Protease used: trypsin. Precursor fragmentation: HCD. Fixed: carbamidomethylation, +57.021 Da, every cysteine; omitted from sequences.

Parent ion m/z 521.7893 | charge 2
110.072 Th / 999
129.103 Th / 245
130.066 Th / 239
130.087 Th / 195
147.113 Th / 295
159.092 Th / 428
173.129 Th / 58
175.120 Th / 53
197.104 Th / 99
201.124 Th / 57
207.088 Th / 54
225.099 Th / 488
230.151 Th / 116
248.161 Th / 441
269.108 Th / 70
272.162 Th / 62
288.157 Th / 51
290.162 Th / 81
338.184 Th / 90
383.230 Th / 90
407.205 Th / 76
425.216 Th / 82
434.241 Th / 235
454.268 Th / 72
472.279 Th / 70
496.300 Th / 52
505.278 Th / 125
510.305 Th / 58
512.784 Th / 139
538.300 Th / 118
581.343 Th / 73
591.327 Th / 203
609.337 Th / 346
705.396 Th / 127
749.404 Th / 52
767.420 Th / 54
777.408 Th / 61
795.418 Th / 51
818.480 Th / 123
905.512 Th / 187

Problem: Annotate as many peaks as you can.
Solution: {"110.072": "imm H", "129.103": "y1-H2O", "130.087": "y1-NH3", "147.113": "y1", "159.092": "imm W", "173.129": "internal SI-CO", "197.104": "a2", "201.124": "internal SI", "207.088": "b2-H2O", "225.099": "b2", "230.151": "y2-H2O", "248.161": "y2", "272.162": "internal SLA", "288.157": "internal SIS", "338.184": "b3", "407.205": "b4-H2O", "425.216": "b4", "434.241": "y3", "505.278": "y4", "510.305": "a5", "512.784": "prec-H2O²⁺", "538.300": "b5", "581.343": "a6", "591.327": "b6-H2O", "609.337": "b6", "705.396": "y6", "767.420": "a7", "777.408": "b7-H2O", "795.418": "b7", "818.480": "y7", "905.512": "y8"}

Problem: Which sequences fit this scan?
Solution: HSISLAWTK
Confidence: 99%

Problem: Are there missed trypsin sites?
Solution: No missed cleavages.

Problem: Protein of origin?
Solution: Titin (TTN, Q8WZ42), residues 30283 to 30291.

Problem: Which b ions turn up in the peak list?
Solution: b2, b3, b4, b5, b6 and b7.

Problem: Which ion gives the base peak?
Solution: m/z 110.072 is identified as imm H, representing the immonium ion of histidine.